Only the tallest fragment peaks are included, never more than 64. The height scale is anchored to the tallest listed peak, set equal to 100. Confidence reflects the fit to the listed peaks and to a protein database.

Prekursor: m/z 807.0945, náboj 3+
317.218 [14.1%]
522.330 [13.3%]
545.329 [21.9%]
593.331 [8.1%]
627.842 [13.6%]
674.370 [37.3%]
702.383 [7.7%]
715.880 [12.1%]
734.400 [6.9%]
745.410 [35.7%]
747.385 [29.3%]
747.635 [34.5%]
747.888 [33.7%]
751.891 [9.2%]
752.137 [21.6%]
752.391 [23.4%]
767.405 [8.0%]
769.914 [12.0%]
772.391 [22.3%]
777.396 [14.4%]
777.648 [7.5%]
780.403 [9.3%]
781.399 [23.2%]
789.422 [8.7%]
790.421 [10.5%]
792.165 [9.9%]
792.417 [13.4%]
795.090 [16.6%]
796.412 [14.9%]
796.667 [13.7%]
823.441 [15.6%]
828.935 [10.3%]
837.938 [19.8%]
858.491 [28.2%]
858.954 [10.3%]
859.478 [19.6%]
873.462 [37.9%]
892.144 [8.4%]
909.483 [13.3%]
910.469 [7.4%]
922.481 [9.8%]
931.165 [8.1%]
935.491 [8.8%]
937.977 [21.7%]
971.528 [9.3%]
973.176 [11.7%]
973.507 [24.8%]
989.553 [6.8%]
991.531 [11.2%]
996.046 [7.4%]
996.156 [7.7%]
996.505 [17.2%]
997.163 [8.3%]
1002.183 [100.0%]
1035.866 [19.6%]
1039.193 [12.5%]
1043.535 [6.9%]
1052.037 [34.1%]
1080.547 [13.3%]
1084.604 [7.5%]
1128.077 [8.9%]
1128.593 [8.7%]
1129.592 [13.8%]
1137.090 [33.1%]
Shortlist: {"KAMLEDIAVLTSGTMIAEDLGLK": 0.99}
PTMs: none
Molecular formula: C105H183N25O35S2
Calculated mass: 2418.2750 Da
Precursor error: -5.5 ppm
Matched intensity: 39%
Bonds covered: 11 of 22
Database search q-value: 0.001
Observed mass: 2418.262 Da
Explained peaks: 873.462: b17^2, 674.370: y6, 745.410: y7, 1052.037: b20^2, 1137.090: b22^2, 858.491: y8, 781.399: b15^2, 772.391: b15-H2O^2, 545.329: y5, 937.977: b18^2, 837.938: b16^2, 317.218: y3, 1129.592: y11-H2O, 627.842: b12-H2O^2, 1080.547: b21^2, 715.880: b14^2, 828.935: b16-H2O^2, 971.528: b9, 1128.077: b22-H2O^2, 593.331: b11^2, 1084.604: b10

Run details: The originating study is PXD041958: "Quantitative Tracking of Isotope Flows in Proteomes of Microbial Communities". The study develops a proteomic stable isotope probing method that identifies and quantifies 15N incorporation into thousands of proteins from microbial community samples. It was validated with acid mine drainage biofilm standards of known 15N enrichment and then used to follow 15N flow from established into regrowing biofilms over time. These runs are repeat injections of one dynamic SIP sample at the first time point. Experimental condition: organism: acid mine drainage microbial community; material: biofilm; time: time point 0; setting: laboratory bioreactor, 40 °C, aerobic. enzyme=trypsin. Which instrument and fragmentation? LTQ Orbitrap Velos and CID.